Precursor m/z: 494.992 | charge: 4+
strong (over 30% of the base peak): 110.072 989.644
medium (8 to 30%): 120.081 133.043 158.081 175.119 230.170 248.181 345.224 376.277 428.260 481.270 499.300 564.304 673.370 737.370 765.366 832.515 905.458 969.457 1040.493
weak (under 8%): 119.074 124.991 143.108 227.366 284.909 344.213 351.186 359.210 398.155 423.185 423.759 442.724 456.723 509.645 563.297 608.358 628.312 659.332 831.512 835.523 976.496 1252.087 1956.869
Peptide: [+229.1629]-NHM[+15.9949]HFGAITC[+57.0215]AM[+15.9949]GIR
Certainty: very strong, 99%
Modifications: a TMT 6/10/11-plex tag on the N-terminus, oxidation on M3, carbamidomethylation on C10 and oxidation on M12; Formula: C80[13C]4H134N25[15N]O23S3; Calculated mass: 1975.9382 Da; Intensity explained: 53%; Source protein: FACT complex subunit SPT16 (SUPT16H, Q9Y5B9); Location: 264-278; Taxon: Homo sapiens
Annotated peaks:
- 175.119: y1
- 345.224: y3
- 563.297: y5
- 344.213: b1
- 481.270: b2
- 628.312: b3
- 765.366: b4
- 456.723: b5^2
- 969.457: b6
- 1040.493: b7
- 428.260: y4-CH4SO
- 499.300: y5-CH4SO
- 659.332: y6-CH4SO
- 905.458: b6-CH4SO
- 976.496: b7-CH4SO
- 737.370: a4
- 110.072: imm. H
- 120.081: imm. F
- 133.043: imm. C(cam)
- 230.170: cleaved tag

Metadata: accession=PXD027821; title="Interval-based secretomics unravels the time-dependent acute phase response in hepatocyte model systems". Material from Homo sapiens was analysed. The study measures time-resolved protein secretion of the hepatocyte cell lines HepG2 and HepaRG after acute-phase stimulation with IL1b or IL6, using short serum-free collection windows over several days. It also tests ADAM and matrix metalloprotease inhibitors, such as TAPI-0, for their effect on cell surface shedding. Samples were multiplexed with TMT labels. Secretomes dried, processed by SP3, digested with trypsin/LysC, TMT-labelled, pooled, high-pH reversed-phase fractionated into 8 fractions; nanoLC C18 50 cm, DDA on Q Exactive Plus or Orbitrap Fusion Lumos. Proteolytic enzyme: trypsin.